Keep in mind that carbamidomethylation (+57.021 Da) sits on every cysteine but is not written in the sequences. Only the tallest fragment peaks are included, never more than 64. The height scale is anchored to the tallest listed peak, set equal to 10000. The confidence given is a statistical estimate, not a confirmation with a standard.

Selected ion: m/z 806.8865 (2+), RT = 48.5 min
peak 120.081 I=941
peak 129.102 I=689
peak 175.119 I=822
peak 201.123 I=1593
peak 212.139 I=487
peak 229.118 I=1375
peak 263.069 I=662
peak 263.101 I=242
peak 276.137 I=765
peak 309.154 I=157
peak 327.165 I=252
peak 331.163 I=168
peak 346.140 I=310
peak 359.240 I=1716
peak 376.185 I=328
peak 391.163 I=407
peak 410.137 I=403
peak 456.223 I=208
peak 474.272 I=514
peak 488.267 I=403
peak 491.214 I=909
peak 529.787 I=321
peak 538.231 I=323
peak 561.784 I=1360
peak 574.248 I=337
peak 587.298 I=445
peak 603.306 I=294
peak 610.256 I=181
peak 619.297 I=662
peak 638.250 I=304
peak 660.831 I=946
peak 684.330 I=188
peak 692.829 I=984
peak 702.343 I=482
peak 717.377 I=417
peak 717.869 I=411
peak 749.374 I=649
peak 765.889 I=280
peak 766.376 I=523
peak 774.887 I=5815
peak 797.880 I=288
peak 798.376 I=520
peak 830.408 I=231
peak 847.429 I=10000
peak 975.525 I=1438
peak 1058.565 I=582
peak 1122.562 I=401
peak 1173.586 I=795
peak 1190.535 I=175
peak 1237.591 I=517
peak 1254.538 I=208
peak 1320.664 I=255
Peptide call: DLFDM[Oxidation]KPFEDALR [99%]
Elemental formula: C72H109N17O23S | Monoisotopic mass: 1611.7603 Da | Matched intensity: 92% | Protein match: SHC-transforming protein 1 (SHC1, P29353) | Order taken from the database: P7-F8, A11-L12
Ions assigned: y1 +R = 175.119, y3 +AL = 359.240, y4 +D = 474.272, y5 +E = 603.306, y7 +PF = 847.429, y8 +K = 975.525, y8^2+ = 488.267, y9 +M[Oxidation] = 1122.562, y9^2+ = 561.784, y10 +D = 1237.591, y10^2+ = 619.297, y11^2+ +F = 692.829, y12^2+ +L = 749.374, b2 +DL = 229.118, b3 +F = 376.185, b4 +D = 491.214, b5 +M[Oxidation] = 638.250, b10 = 1254.538, y7-NH3 = 830.408, y9-CH4SO = 1058.565, y9-CH4SO^2+ = 529.787, y10-CH4SO = 1173.586, y10-CH4SO^2+ = 587.298, y11-CH4SO = 1320.664, y11-CH4SO^2+ = 660.831, y12-CH4SO^2+ = 717.377, b5-CH4SO = 574.248, b6-CH4SO = 702.343, b10-CH4SO = 1190.535, a2 = 201.123, a5 = 610.256, p-CH4SO^2+ = 774.887, p-H2O^2+ = 797.880, p-NH3^2+ = 798.376, internal-DM[Oxidation] = 263.069, internal-FD = 263.101, internal-M[Oxidation]K = 276.137, internal-DM[Oxidation]K = 391.163, internal-FDM[Oxidation] = 410.137, internal-FDM[Oxidation]K = 538.231, imm F = 120.081

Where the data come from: The sample under study is from Homo sapiens. Protease used: trypsin. Fragmentation mode: HCD.